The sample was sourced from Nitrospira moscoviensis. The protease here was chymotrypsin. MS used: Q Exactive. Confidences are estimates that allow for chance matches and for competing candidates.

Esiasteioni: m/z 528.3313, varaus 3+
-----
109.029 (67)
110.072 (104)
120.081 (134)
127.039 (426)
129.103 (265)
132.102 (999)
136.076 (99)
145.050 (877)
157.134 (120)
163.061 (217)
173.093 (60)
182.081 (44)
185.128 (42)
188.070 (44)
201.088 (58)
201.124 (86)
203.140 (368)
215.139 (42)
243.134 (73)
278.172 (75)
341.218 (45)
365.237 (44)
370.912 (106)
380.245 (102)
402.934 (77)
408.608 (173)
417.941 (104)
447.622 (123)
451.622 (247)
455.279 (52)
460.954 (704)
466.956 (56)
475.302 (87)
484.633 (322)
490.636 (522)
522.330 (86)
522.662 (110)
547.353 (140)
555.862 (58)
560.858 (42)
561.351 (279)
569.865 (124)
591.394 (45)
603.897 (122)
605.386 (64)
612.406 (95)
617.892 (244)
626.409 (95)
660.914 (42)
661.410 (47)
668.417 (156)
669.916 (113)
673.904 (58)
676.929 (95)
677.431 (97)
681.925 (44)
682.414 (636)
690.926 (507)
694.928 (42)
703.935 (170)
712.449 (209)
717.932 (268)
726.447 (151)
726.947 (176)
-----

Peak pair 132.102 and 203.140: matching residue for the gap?
Delta = 71.038; match: alanine (A) (residue mass 71.037).

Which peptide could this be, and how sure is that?
IERRKIRSVIEAL
Match confidence: secure, 99%
Could also be: n/a

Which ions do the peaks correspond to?
y1 132.102, y2-H2O 185.128, y2 203.140, a2 215.139, b2 243.134, b4²⁺ 278.172, y11³⁺ 447.622, y12³⁺ 490.636, parent-H2O³⁺ 522.330, parent-NH3³⁺ 522.662, b9-H2O²⁺ 560.858, b9-NH3²⁺ 561.351, b9²⁺ 569.865, b10-NH3²⁺ 617.892, b10²⁺ 626.409, b11-H2O²⁺ 681.925, b11-NH3²⁺ 682.414, b11²⁺ 690.926, b12-NH3²⁺ 717.932, b12²⁺ 726.447, b12²⁺ isotope 726.947